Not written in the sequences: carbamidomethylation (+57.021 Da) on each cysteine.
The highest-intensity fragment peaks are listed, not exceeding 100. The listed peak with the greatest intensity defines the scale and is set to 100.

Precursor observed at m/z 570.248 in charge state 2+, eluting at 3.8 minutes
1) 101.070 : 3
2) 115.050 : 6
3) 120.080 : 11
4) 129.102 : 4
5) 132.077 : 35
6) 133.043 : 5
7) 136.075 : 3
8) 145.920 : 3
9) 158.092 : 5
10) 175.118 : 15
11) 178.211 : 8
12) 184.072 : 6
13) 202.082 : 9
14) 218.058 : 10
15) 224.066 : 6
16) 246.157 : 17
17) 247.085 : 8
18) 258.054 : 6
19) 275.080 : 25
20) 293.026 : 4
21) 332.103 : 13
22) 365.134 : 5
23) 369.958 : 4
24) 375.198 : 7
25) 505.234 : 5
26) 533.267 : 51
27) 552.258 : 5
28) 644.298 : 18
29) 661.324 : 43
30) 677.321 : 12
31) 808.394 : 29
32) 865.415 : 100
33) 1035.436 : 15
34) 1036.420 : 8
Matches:
#1 NCGFQGTEAR (0.99)
Chemical formula: C45H70N16O17S
Explained intensity: 73%
Neutral mass: 1138.481 Da
Assigned peaks: 101.070 [Imm-Q] | 120.080 [Imm-F] | 133.043 [Imm-C(cam)] | 158.092 [y(1)-17] | 175.118 [y(1)] | 218.058 [int CG] | 246.157 [y(2)] | 247.085 [a(2)] | 258.054 [b(2)-17] | 275.080 [b(2)] | 332.103 [b(3)] | 375.198 [y(3)] | 533.267 [y(5)] | 644.298 [y(6)-17] | 661.324 [y(6)] | 808.394 [y(7)] | 865.415 [y(8)]

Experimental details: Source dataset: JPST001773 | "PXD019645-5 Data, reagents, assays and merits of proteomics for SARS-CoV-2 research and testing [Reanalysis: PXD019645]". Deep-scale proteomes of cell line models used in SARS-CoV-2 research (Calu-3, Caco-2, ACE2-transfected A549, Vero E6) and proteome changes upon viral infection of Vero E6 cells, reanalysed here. For digestion, trypsin was used. MS used: Orbitrap Fusion Lumos.